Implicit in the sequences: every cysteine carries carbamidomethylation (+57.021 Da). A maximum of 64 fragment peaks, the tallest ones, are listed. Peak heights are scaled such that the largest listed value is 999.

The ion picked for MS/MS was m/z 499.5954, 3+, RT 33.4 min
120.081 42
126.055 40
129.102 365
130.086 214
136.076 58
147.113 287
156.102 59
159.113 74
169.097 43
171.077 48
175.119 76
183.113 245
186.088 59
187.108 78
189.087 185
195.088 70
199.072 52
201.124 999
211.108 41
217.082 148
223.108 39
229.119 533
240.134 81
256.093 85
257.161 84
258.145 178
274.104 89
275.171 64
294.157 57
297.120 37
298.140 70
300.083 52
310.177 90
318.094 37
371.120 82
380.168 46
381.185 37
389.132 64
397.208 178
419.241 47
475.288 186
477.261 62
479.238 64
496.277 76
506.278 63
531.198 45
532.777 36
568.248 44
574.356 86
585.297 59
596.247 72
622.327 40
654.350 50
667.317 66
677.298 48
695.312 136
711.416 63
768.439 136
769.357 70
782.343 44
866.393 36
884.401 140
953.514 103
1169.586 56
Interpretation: VEVSEGQGHVSLQK
Posterior probability: 99%
Modified residues: none; Mass error: +0.9 ppm; Explained intensity: 71%; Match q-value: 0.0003
Interpreted peaks:
y1-H2O 129.10
y1-NH3 130.09
y1 147.11
internal VS-CO 159.11
internal VS-H2O 169.10
internal GQ 186.09
internal VS 187.11
internal SE-CO 189.09
internal GH 195.09
internal SE-H2O 199.07
a2 201.12
b2-H2O 211.11
internal SE 217.08
b2 229.12
internal SEG-H2O 256.09
y2-H2O 257.16
y2-NH3 258.15
internal SEG 274.10
y2 275.17
internal GHV 294.16
b3-H2O 310.18
internal GQGH 380.17
internal GHVS 381.19
b4-H2O 397.21
y4 475.29
y9^2 477.26
y10-H2O^2 532.78
y5 574.36
y11^2 585.30
b13-NH3^2 667.32
y6 711.42
y7 768.44
y9 953.51
y11 1169.59

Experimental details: Digestion of the proteins employed trypsin. MS instrument: Q Exactive | fragmentation: HCD.